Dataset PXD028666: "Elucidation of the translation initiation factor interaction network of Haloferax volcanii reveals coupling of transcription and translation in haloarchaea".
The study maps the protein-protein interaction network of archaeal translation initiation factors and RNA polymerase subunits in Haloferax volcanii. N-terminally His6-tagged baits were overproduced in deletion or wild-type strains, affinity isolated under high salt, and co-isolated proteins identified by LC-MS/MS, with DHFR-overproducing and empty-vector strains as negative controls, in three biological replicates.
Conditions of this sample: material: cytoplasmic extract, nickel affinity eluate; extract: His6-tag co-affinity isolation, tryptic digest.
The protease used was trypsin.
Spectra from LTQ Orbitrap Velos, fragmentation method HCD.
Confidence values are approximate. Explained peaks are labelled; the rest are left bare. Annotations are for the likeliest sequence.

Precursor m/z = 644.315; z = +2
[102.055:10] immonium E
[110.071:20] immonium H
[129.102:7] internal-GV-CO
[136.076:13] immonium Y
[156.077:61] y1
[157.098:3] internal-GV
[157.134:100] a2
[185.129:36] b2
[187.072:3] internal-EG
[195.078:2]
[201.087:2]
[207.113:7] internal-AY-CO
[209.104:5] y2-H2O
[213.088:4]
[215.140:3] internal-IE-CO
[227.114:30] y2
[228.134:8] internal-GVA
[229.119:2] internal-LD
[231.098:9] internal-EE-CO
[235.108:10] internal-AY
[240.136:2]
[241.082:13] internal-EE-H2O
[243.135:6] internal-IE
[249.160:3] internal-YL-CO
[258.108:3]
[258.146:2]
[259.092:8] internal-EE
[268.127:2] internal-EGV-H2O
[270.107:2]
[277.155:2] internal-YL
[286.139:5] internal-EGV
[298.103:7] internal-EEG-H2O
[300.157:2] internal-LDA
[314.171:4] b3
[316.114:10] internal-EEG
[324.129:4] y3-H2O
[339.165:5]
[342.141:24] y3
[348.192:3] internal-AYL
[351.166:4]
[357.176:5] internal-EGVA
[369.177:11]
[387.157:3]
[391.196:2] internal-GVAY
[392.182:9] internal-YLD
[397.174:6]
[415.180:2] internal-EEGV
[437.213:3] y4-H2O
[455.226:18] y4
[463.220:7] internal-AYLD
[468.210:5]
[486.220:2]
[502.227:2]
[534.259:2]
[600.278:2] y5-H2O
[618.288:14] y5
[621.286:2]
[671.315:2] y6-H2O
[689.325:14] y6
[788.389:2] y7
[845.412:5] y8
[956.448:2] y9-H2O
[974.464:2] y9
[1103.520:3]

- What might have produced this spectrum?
  AIEEGVAYLDAH (99%)